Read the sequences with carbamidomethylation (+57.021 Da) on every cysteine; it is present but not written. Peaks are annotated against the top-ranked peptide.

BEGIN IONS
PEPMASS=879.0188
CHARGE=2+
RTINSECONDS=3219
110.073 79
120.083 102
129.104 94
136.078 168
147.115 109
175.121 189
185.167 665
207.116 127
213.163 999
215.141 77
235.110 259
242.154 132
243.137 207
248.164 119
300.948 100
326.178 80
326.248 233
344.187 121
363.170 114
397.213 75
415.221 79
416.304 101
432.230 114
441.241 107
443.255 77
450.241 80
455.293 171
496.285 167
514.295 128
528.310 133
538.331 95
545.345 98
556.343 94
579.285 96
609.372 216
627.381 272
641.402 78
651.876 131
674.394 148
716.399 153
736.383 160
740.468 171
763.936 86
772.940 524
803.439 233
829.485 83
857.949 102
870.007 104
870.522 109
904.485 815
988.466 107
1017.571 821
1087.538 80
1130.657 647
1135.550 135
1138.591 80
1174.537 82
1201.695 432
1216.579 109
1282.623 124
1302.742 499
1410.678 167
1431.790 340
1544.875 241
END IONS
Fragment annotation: 213.163: b2 | 1017.571: y8 | 904.485: y7 | 185.167: a2 | 1130.657: y9 | 772.940: y13^2 | 1302.742: y11 | 1201.695: y10 | 1431.790: y12 | 627.381: b6 | 1544.875: y13 | 326.248: b3 | 803.439: y6 | 609.372: b6-H2O | 243.137: internal-IE | 175.121: y1 | 455.293: b4 | 740.468: b7 | 716.399: y12^2 | 674.394: y5 | 651.876: y11^2 | 344.187: internal-IET | 870.007: prec-H2O^2 | 416.304: y3 | 545.345: y4 | 538.331: b5-H2O | 556.343: b5 | 763.936: y13-H2O^2 | 829.485: y14^2 | 326.178: internal-IET-H2O | 415.221: internal-IETA | 215.141: internal-LT
Potential peptides: {"VIIETALLTEEEKIR": 0.99}
Modifications: none; Elemental formula: C78H137N19O26; Monoisotopic mass: 1755.9982 Da; Precursor mass error: +14.1 ppm; Explained intensity: 71%; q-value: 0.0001; Protein match: Deoxyribose-phosphate aldolase (deoC, A0AAW9JNJ1); Protein positions: 126-140; Taxon: Carnobacterium maltaromaticum

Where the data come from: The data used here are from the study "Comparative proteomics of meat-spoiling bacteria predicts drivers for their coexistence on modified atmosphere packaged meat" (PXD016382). Sample conditions: material: bacterial cells; medium: meat simulation medium; time: exponential growth phase. The proteins had been digested by trypsin. Spectra were recorded on Q Exactive HF-X using HCD fragmentation.